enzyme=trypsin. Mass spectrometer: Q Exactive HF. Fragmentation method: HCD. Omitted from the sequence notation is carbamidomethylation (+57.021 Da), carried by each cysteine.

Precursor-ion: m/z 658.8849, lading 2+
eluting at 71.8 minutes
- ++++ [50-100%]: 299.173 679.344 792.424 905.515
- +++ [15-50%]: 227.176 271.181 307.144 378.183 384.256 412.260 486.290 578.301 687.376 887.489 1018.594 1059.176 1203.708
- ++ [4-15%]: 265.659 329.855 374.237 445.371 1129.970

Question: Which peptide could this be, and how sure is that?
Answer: IGQILLTK[Lactyl]ACK
Posterior probability: 90%
Next best: none found

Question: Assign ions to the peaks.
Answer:
* 307.144 = y2
* 378.183 = y3
* 578.301 = y4
* 679.344 = y5
* 792.424 = y6
* 905.515 = y7
* 1018.594 = y8
* 299.173 = b3
* 412.260 = b4
* 887.489 = y7-H2O
* 271.181 = a3
* 227.176 = IL internal
* 486.290 = LTK[Lactyl]A internal